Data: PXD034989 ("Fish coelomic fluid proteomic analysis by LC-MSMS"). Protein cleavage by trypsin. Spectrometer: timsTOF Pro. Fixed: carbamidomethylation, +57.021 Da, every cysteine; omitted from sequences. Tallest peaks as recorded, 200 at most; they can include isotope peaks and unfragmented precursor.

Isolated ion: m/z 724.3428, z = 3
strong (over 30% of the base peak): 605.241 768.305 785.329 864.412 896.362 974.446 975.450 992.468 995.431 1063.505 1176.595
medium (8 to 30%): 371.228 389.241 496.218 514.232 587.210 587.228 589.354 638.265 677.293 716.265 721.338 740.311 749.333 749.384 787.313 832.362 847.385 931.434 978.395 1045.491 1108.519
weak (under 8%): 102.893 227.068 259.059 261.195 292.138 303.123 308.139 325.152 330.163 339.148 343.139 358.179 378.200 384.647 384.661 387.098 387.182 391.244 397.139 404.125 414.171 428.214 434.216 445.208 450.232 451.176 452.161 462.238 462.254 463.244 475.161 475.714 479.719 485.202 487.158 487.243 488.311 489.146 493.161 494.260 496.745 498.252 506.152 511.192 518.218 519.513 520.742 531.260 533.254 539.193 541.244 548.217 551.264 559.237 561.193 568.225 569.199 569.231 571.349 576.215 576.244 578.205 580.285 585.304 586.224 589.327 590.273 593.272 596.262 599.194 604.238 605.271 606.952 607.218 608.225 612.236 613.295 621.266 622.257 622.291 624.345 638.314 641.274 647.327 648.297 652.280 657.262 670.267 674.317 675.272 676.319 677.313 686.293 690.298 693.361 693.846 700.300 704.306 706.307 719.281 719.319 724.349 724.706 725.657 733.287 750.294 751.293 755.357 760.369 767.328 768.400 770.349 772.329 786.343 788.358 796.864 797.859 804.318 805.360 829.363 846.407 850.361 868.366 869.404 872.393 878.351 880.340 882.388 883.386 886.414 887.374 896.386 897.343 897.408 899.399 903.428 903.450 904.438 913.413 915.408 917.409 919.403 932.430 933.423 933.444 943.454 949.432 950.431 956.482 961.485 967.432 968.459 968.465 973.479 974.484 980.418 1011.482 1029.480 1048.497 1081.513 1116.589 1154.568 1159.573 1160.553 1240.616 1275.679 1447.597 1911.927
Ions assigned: 389.241 [y3 +ELK], 488.311 [y4 +V], 589.354 [y5 +T], 749.384 [y6 +C], 864.412 [y7 +D], 992.468 [y8 +Q], 496.745 [y8 2+], 1063.505 [y9 +A], 1176.595 [y10 +L], 358.179 [b3 +M[+15.9949]PL], 445.208 [b4 +S], 605.241 [b5 +C], 768.305 [b6 +Y], 896.362 [b7 +Q], 995.431 [b8 +V], 1108.519 [b9 +L], 371.228 [y3-H2O], 571.349 [y5-H2O], 846.407 [y7-H2O], 847.385 [y7-NH3], 975.450 [y8-NH3], 1045.491 [y9-H2O], 1159.573 [y10-NH3], 580.285 [y10-NH3 2+], 693.361 [y12-H2O 2+], 693.846 [y12-NH3 2+], 541.244 [b5-CH4SO], 587.228 [b5-H2O], 704.306 [b6-CH4SO], 750.294 [b6-H2O], 832.362 [b7-CH4SO], 878.351 [b7-H2O], 931.434 [b8-CH4SO], 978.395 [b8-NH3], 740.311 [a6], 868.366 [a7], 967.432 [a8], 724.349 [prec 3+], 330.163 [int TVE], 404.125 [int QDC], 428.214 [int LAQD], 452.161 [int CYQ], 475.161 [int AQDC], 539.193 [int SCYQ], 621.266 [int PLSCY], 751.293 [b6-H2O 13C], 932.430 [b8-CH4SO 13C]
First choice: M[+15.9949]PLSCYQVLAQDCTVELK
Certainty: 0.99
Calculated monoisotopic mass: 2170.0108 Da
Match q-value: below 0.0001
Neutral mass: 2170.007 Da